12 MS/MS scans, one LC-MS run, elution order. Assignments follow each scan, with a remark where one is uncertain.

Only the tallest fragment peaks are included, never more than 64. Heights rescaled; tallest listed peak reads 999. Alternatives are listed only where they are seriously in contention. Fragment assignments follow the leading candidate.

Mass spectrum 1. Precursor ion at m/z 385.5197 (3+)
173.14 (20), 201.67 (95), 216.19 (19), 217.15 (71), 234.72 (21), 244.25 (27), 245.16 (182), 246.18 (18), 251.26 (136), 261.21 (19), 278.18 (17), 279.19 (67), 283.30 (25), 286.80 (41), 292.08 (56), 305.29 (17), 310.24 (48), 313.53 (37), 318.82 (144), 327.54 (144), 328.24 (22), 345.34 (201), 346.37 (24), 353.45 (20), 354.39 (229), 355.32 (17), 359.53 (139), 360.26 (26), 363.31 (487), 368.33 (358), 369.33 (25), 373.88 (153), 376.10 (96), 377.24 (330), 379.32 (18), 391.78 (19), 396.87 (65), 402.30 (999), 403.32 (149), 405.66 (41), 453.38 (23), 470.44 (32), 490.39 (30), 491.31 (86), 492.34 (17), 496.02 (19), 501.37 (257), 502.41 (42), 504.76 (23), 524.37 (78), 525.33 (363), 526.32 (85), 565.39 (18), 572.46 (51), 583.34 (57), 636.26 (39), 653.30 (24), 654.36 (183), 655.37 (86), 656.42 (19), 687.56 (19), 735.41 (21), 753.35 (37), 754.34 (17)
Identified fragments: 345.34 is y3; 402.30 is y4; 201.67 is y4^2; 501.37 is y5; 251.26 is y5^2; 572.46 is y6; 286.80 is y6^2; 470.44 is y9^2; 583.34 is b5; 654.36 is b6; 327.54 is b6^2; 753.35 is b7; 377.24 is b7^2; 504.76 is b10^2; 525.33 is y10-H2O^2; 636.26 is b6-H2O; 318.82 is b6-H2O^2; 735.41 is b7-H2O; 368.33 is b7-H2O^2; 403.32 is y4 isotope; 502.41 is y5 isotope; 655.37 is b6 isotope; 754.34 is b7 isotope
Putative IDs:
  SQHN(deam)DAVGPTK: moderate, 75%
  SQ(deam)HNDAVGPTK: very weak, 20%
The peaks do not settle the modification site.

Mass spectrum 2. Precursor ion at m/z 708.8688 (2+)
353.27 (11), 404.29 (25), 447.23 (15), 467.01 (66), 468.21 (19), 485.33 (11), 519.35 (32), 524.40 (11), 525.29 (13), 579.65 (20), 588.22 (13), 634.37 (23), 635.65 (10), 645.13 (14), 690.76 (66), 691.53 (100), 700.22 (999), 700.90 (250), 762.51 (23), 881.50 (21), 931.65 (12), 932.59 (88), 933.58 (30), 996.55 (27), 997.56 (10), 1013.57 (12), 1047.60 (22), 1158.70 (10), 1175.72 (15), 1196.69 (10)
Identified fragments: 404.29 is y4; 519.35 is y5; 634.37 is y6; 762.51 is y7; 932.59 is y9; 467.01 is y9^2; 1047.60 is y10; 485.33 is b4; 1013.57 is b9; 353.27 is b3-NH3; 525.29 is b5-NH3; 881.50 is b8-NH3; 996.55 is b9-NH3; 700.22 is p-H2O^2; 933.58 is y9 isotope; 997.56 is b9-NH3 isotope
Putative IDs:
  QLQDGLKDN(deam)SIGK: very strong, 99%

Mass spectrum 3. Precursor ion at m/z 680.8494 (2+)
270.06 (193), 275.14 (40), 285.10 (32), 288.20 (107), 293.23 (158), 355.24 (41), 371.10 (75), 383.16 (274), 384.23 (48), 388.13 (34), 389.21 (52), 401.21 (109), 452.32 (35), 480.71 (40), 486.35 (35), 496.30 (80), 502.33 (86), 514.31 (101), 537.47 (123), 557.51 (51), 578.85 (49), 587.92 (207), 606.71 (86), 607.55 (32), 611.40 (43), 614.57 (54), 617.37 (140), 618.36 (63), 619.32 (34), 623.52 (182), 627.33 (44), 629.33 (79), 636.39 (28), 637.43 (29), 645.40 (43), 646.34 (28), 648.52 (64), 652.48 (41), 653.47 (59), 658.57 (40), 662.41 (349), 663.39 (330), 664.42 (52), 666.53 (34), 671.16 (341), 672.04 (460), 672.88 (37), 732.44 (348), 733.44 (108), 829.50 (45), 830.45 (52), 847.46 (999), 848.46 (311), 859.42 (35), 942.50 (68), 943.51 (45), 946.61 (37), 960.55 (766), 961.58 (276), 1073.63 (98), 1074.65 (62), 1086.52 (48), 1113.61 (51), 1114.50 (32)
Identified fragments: 275.14 is y2; 502.33 is y4; 617.37 is y5; 732.44 is y6; 847.46 is y7; 960.55 is y8; 1073.63 is y9; 537.47 is y9^2; 587.92 is y10^2; 623.52 is y11^2; 288.20 is b3; 401.21 is b4; 514.31 is b5; 629.33 is b6; 859.42 is b8; 1086.52 is b10; 829.50 is y7-H2O; 830.45 is y7-NH3; 942.50 is y8-H2O; 270.06 is b3-H2O; 383.16 is b4-H2O; 496.30 is b5-H2O; 611.40 is b6-H2O; 486.35 is a5; 672.04 is p-H2O^2; 618.36 is y5 isotope; 733.44 is y6 isotope; 848.46 is y7 isotope; 961.58 is y8 isotope; 1074.65 is y9 isotope
Putative IDs:
  DATILN(deam)DDNIKK: very strong, 98%

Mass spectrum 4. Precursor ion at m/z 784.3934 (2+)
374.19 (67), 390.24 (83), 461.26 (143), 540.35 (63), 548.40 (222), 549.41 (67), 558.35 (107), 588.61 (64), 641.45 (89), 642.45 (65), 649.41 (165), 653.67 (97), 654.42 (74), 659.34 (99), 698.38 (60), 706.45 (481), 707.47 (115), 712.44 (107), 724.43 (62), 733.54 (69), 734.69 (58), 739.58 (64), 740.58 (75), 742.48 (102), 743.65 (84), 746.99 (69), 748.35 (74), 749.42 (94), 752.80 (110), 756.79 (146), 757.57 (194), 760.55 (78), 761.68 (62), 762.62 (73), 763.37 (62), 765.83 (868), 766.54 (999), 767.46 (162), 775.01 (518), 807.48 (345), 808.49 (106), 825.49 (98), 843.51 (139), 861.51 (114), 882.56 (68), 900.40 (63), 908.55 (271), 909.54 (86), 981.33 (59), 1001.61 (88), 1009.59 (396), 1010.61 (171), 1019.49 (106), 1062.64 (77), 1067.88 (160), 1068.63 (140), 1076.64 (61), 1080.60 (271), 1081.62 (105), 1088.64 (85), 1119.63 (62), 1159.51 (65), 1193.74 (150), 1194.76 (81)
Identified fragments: 390.24 is y3; 461.26 is y4; 548.40 is y5; 649.41 is y6; 706.45 is y7; 807.48 is y8; 908.55 is y9; 1009.59 is y10; 1080.60 is y11; 1193.74 is y12; 374.19 is b3; 558.35 is b5; 659.34 is b6; 760.55 is b7; 861.51 is b8; 1019.49 is b10; 1062.64 is y11-H2O; 540.35 is b5-H2O; 641.45 is b6-H2O; 742.48 is b7-H2O; 843.51 is b8-H2O; 1001.61 is b10-H2O; 1088.64 is b11-H2O; 775.01 is p-H2O^2; 549.41 is y5 isotope; 707.47 is y7 isotope; 808.49 is y8 isotope; 909.54 is y9 isotope; 1010.61 is y10 isotope; 1081.62 is y11 isotope; 1194.76 is y12 isotope
Putative IDs:
  EMILATTTGTSATNR as its M+1 isotope: very strong, 99%

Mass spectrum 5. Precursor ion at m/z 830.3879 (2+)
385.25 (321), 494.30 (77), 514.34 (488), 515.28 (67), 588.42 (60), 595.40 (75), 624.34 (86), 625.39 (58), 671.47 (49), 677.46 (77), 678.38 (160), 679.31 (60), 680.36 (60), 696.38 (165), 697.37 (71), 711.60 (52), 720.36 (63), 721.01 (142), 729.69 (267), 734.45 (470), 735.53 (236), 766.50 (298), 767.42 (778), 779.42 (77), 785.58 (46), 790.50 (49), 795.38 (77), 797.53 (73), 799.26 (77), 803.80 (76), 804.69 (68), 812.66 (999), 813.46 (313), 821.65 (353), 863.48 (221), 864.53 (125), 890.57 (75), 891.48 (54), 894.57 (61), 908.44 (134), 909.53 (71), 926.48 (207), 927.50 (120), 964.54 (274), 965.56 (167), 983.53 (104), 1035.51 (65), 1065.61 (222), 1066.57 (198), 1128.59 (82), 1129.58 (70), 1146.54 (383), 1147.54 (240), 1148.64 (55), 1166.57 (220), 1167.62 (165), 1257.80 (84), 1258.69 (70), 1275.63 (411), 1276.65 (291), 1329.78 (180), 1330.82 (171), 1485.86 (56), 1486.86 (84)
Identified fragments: 385.25 is y3; 514.34 is y4; 677.46 is y5; 734.45 is y6; 863.48 is y7; 964.54 is y8; 1065.61 is y9; 1166.57 is y10; 1329.78 is y11; 729.69 is y12^2; 494.30 is b4; 595.40 is b5; 696.38 is b6; 797.53 is b7; 926.48 is b8; 983.53 is b9; 1146.54 is b10; 1275.63 is b11; 1485.86 is b13; 720.36 is y12-H2O^2; 678.38 is b6-H2O; 779.42 is b7-H2O; 908.44 is b8-H2O; 1128.59 is b10-H2O; 821.65 is p-H2O^2; 515.28 is y4 isotope; 697.37 is b6 isotope; 735.53 is y6 isotope; 864.53 is y7 isotope; 927.50 is b8 isotope; 965.56 is y8 isotope; 1147.54 is b10 isotope; 1167.62 is y10 isotope; 1276.65 is b11 isotope; 1330.82 is y11 isotope
Putative IDs:
  AMQYTTTEGYEPLR: very strong, 99%

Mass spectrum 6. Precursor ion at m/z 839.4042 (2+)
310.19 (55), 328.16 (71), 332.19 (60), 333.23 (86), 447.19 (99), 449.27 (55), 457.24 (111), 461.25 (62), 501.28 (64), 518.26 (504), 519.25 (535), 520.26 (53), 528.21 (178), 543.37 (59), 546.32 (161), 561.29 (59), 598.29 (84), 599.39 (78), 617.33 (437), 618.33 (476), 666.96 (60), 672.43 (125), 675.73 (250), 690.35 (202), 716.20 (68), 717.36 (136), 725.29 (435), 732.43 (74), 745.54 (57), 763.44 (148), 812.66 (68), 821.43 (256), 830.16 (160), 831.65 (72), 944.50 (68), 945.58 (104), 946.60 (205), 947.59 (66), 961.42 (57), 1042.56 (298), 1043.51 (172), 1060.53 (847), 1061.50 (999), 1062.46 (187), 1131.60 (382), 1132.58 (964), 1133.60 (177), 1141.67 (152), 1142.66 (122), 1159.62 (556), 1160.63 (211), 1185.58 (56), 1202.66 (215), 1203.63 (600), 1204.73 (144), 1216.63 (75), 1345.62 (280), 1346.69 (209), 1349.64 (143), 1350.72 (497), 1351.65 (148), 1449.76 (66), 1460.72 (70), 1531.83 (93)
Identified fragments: 333.23 is y3; 519.25 is y5; 618.33 is y6; 717.36 is y7; 946.60 is y9; 1061.50 is y10; 1132.58 is y11; 1203.63 is y12; 1350.72 is y13; 675.73 is y13^2; 1449.76 is y14; 725.29 is y14^2; 328.16 is b3; 546.32 is b5; 617.33 is b6; 732.43 is b7; 961.42 is b9; 1060.53 is b10; 1159.62 is b11; 1216.63 is b12; 1345.62 is b13; 1460.72 is b14; 501.28 is y5-H2O; 1185.58 is y12-H2O; 666.96 is y13-H2O^2; 310.19 is b3-H2O; 457.24 is b4-H2O; 528.21 is b5-H2O; 944.50 is b9-NH3; 1042.56 is b10-H2O; 1141.67 is b11-H2O; 518.26 is a5; 1531.83 is b15 or y15-NH3; 520.26 is y5 isotope; 947.59 is y9 isotope; 1062.46 is y10 isotope; 1133.60 is y11 isotope; 1142.66 is b11-H2O isotope; 1160.63 is b11 isotope; 1204.73 is y12 isotope; 1346.69 is b13 isotope; 1351.65 is y13 isotope
Putative IDs:
  EVVFAADDNVVGEN(deam)AK: strong, 95%

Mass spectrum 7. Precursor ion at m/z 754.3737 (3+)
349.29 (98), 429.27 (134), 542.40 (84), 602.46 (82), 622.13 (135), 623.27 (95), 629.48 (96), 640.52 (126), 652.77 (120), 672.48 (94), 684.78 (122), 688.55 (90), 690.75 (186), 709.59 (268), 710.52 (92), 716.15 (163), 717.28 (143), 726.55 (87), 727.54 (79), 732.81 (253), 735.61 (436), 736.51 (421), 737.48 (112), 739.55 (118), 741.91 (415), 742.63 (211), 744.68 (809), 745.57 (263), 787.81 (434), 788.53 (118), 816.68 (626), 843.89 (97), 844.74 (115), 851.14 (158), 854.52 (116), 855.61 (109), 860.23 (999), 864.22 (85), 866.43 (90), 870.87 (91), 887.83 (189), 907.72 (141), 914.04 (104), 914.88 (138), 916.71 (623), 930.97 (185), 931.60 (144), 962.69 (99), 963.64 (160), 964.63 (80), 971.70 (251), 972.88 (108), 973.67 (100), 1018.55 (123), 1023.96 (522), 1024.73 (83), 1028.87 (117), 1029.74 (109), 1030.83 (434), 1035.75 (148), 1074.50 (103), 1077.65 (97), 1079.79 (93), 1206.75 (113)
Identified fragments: 622.13 is y10^2; 672.48 is y11^2; 716.15 is y12^2; 744.68 is y13^2; 787.81 is y14^2; 816.68 is y15^2; 860.23 is y16^2; 1030.83 is y19^2; 429.27 is b4; 542.40 is b5; 629.48 is b6; 1018.55 is b11; 916.71 is y17^2 or y7
Putative IDs:
  SIDIISGSGSTPNDLLDERDR as its M+1 isotope: very strong, 98%

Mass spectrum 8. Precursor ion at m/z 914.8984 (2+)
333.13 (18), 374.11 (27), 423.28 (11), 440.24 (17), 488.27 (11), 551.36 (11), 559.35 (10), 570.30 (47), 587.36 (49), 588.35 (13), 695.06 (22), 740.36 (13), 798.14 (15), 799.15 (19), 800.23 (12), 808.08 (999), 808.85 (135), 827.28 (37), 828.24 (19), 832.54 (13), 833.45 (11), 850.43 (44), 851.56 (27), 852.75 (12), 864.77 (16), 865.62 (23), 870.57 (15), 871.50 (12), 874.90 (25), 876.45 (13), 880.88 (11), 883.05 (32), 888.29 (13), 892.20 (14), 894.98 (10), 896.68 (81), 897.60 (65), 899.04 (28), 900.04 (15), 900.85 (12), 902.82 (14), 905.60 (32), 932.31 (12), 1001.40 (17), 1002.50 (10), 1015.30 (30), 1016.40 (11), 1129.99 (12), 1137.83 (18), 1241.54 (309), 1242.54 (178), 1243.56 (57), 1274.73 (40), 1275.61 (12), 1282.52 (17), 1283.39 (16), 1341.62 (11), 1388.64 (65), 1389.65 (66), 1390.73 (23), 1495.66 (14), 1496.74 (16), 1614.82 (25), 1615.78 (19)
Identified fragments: 827.28 is y6; 1015.30 is y8; 1241.54 is y10; 1388.64 is y11; 695.06 is y11^2; 1614.82 is y13; 808.08 is y13^2; 587.36 is b5; 570.30 is b5-NH3; 905.60 is p-H2O^2; 588.35 is b5 isotope; 828.24 is y6 isotope; 1016.40 is y8 isotope; 1242.54 is y10 isotope; 1389.65 is y11 isotope; 1615.78 is y13 isotope
Putative IDs:
  VNPEFPEGMSYEDWK as its M+1 isotope: very strong, 99%

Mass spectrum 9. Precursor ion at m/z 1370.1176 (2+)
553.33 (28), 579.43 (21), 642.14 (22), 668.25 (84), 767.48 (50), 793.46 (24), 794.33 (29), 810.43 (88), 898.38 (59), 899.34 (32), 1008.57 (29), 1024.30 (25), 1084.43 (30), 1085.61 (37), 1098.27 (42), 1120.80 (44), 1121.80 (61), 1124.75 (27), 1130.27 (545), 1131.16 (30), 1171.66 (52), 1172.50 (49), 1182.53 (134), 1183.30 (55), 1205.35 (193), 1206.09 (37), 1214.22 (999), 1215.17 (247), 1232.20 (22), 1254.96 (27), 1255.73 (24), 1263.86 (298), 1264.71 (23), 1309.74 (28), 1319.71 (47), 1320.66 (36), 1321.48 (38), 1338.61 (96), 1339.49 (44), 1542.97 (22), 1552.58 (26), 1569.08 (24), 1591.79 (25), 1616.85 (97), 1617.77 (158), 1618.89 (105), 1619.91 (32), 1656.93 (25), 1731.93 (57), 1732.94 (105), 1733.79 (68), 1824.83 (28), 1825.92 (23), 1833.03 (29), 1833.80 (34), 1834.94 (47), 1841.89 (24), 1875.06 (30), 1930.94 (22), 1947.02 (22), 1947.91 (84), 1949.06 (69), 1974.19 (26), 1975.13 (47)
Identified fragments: 553.33 is y4; 668.25 is y5; 767.48 is y6; 898.38 is y7; 1084.43 is y8; 1171.66 is y9; 1616.85 is y13; 1731.93 is y14; 1833.03 is y15; 1947.02 is y16; 579.43 is b6; 793.46 is b8; 1008.57 is b10; 1841.89 is b17; 1824.83 is b17-NH3; 899.34 is y7 isotope; 1825.92 is b17-NH3 isotope
Putative IDs:
  VDVPAPDVNTN(deam)GQIM(ox)SWMVDEYNK: moderate, 80%
  VDVPAPDVNTNGQ(deam)IM(ox)SWMVDEYNK: very weak, 10%
The peaks do not settle the modification site.

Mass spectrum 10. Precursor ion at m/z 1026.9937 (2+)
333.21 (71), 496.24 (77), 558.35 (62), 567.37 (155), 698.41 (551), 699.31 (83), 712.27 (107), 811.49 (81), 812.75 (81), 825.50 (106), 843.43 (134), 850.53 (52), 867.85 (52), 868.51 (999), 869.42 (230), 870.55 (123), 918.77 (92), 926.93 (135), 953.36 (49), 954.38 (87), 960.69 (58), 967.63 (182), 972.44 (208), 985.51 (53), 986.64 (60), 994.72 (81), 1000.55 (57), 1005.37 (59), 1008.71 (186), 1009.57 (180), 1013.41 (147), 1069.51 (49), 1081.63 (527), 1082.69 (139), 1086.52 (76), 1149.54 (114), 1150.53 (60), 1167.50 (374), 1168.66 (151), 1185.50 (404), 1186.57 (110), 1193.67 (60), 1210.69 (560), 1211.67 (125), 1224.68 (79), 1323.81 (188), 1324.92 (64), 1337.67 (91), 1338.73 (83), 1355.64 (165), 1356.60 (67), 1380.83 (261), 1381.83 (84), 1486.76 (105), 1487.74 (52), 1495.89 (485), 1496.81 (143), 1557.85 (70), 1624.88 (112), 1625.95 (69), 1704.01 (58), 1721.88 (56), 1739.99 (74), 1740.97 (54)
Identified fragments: 333.21 is y3; 496.24 is y4; 567.37 is y5; 698.41 is y6; 811.49 is y7; 868.51 is y8; 967.63 is y9; 1081.63 is y10; 1210.69 is y11; 1323.81 is y12; 1380.83 is y13; 1495.89 is y14; 1624.88 is y15; 1739.99 is y16; 926.93 is y17^2; 558.35 is b5; 843.43 is b8; 972.44 is b9; 1086.52 is b10; 1185.50 is b11; 1355.64 is b13; 1486.76 is b14; 1557.85 is b15; 850.53 is y8-H2O; 1193.67 is y11-NH3; 1721.88 is y16-H2O; 712.27 is b7-H2O; 825.50 is b8-H2O; 954.38 is b9-H2O; 1069.51 is b10-NH3; 1167.50 is b11-H2O; 1224.68 is b12-H2O; 1337.67 is b13-H2O; 699.31 is y6 isotope; 869.42 is y8 isotope; 1082.69 is y10 isotope; 1168.66 is b11-H2O isotope; 1186.57 is b11 isotope; 1211.67 is y11 isotope; 1324.92 is y12 isotope; 1338.73 is b13-H2O isotope; 1356.60 is b13 isotope; 1381.83 is y13 isotope; 1487.74 is b14 isotope; 1496.81 is y14 isotope; 1625.95 is y15 isotope; 1740.97 is y16 isotope
Putative IDs:
  EALDEN(deam)GLENVGIMAYSVK: very strong, 98%

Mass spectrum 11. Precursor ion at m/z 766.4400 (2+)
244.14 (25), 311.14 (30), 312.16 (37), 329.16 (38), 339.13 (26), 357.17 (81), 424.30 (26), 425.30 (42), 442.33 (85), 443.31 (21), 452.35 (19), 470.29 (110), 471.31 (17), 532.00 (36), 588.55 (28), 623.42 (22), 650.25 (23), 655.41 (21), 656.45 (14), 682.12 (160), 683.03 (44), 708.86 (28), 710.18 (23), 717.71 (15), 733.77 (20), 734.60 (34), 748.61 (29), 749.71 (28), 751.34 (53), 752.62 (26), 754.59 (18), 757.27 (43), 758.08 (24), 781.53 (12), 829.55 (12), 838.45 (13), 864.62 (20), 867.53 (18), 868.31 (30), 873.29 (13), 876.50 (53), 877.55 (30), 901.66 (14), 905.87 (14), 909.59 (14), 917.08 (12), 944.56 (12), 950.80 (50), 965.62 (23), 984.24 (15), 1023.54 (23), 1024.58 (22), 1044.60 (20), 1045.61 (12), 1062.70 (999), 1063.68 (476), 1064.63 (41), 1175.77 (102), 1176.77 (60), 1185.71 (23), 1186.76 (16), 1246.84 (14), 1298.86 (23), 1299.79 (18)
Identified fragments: 623.42 is y5; 751.34 is y6; 864.62 is y7; 965.62 is y8; 1062.70 is y9; 532.00 is y9^2; 1175.77 is y10; 588.55 is y10^2; 357.17 is b4; 470.29 is b5; 1185.71 is b11; 1298.86 is b12; 339.13 is b4-H2O; 442.33 is a5 or y4-H2O; 471.31 is b5 isotope; 1063.68 is y9 isotope; 1176.77 is y10 isotope; 1186.76 is b11 isotope; 1299.79 is b12 isotope
Putative IDs:
  LN(deam)GALPTIQYLISK: strong, 95%

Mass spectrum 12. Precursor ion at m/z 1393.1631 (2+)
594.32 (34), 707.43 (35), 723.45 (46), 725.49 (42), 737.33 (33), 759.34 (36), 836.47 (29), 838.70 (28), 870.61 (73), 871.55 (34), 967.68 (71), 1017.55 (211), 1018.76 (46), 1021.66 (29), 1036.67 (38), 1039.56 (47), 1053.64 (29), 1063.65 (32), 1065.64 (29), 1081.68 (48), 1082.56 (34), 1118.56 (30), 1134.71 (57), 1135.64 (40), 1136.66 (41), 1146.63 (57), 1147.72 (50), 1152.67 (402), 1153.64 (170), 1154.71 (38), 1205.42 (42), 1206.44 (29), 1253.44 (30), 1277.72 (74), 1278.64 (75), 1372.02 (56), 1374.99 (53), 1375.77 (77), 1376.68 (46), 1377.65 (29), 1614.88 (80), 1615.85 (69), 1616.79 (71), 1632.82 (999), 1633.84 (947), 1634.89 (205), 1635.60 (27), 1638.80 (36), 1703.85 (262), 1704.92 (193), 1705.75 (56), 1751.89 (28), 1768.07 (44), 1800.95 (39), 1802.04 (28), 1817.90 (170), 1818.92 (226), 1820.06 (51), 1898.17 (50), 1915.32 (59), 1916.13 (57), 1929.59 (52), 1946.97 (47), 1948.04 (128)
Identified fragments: 723.45 is y6; 870.61 is y7; 1017.55 is y8; 1146.63 is y9; 1277.72 is y10; 1632.82 is y13; 1703.85 is y14; 1817.90 is y15; 1946.97 is y16; 725.49 is b6; 838.70 is b7; 967.68 is b8; 1081.68 is b9; 1152.67 is b10; 1638.80 is b14; 1614.88 is y13-H2O; 1800.95 is y15-NH3; 707.43 is b6-H2O; 1063.65 is b9-H2O; 1134.71 is b10-H2O; 1053.64 is a9; 871.55 is y7 isotope; 1082.56 is b9 isotope; 1147.72 is y9 isotope; 1153.64 is b10 isotope; 1633.84 is y13 isotope; 1704.92 is y14 isotope; 1802.04 is y15-NH3 isotope; 1818.92 is y15 isotope
Putative IDs:
  YVISYVLENAPEEMEFFNSFIDK as its M+1 isotope: very strong, 98%

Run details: This sample is of Clostridioides difficile 630 origin. Conditions of this sample: strain: 630Δerm; material: cells; extract: cytosolic protein fraction; medium: brain heart infusion (BHI) complex medium; time: late exponential phase; internal standard: 15N-labelled cells grown on 15N-CDCM. Peptides were produced with trypsin as the protease. Mass spectrometer LTQ Orbitrap Velos, fragmentation CID. Low-resolution MS/MS; allow 0.5 m/z on fragment masses.